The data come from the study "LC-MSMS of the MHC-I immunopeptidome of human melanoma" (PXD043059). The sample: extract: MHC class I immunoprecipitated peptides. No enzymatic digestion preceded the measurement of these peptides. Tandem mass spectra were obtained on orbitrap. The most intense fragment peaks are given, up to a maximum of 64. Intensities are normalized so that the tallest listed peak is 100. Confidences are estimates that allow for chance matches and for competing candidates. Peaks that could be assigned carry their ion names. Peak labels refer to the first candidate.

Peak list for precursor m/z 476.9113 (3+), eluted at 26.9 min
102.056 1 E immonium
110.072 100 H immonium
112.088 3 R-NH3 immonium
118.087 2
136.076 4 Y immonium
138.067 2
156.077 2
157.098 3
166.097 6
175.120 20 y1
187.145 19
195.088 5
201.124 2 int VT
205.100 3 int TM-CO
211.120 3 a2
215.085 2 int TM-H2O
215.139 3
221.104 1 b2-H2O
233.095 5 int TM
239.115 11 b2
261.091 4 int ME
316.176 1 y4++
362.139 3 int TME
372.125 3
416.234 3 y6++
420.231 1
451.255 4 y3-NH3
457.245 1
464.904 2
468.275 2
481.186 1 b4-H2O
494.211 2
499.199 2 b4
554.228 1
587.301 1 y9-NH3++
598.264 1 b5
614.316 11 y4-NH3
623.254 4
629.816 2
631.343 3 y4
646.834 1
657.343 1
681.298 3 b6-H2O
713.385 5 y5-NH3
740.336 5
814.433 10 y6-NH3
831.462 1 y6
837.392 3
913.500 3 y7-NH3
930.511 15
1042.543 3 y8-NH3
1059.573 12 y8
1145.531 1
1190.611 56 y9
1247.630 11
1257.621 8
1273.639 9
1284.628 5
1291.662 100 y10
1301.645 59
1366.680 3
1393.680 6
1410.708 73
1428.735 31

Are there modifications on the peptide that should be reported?
None to report.

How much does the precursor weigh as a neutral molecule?
Multiplying (m/z − 1.00728) by 3 gives a neutral mass of 1427.712 Da.

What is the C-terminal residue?
That is arginine (R).

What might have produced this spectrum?
HTMEVTVYHRR
Est. probability: 99%

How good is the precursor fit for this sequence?
The m/z should be 476.9103 in theory, so the error is +2.0 ppm.